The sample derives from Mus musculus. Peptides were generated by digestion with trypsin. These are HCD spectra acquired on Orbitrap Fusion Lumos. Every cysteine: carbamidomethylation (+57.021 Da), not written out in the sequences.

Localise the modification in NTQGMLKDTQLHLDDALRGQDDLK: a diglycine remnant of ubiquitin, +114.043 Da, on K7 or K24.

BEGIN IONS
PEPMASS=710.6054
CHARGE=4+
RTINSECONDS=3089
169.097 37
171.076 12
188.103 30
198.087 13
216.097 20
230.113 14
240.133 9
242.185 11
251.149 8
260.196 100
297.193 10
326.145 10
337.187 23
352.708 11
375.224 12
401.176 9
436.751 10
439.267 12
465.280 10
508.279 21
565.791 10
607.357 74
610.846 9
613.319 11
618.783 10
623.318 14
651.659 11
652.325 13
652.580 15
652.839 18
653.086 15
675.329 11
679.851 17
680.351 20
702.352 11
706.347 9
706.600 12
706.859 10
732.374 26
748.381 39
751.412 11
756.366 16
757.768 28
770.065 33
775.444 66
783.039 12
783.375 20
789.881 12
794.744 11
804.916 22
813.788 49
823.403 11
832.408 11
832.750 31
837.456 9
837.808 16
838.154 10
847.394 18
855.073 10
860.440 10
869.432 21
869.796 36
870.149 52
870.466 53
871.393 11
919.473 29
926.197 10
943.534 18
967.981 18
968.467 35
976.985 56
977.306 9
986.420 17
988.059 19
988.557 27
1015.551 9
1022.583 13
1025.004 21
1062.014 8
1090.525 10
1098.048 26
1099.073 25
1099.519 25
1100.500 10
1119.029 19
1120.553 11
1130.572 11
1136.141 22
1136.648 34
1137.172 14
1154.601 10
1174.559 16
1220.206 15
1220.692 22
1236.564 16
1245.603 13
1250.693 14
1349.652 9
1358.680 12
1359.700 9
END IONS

It sits on K7: NTQGMLK[GG]DTQLHLDDALRGQDDLK. The signal assigned to y2 at 260.196, y13++ at 748.381 and y17++ at 976.985 is compatible with K7 and not with K24.

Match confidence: 0.99
Annotated peaks: a2 188.103 | b2-H2O 198.087 | b2 216.097 | y2-H2O 242.185 | y2 260.196 | b3-H2O 326.145 | y3 375.224 | b4 401.176 | y9++ 508.279 | y10++ 565.791 | y16+++ 613.319 | y17+++ 651.659 | y6 675.329 | y12++ 679.851 | y12++ iso1 680.351 | prec-NH3++++ 706.347 | prec-NH3++++ iso1 706.600 | y18+++ 732.374 | y13++ 748.381 | y19+++ 770.065 | y14++ 804.916 | y21+++ 832.750 | y15-NH3++ 860.440 | b7-H2O 869.432 | y16++ 919.473 | y17-H2O++ 967.981 | y17-NH3++ 968.467 | y17++ 976.985 | y9 1015.551 | y18++ 1098.048 | y10 1130.572 | y19++ 1154.601 | y11 1245.603 | y12 1358.680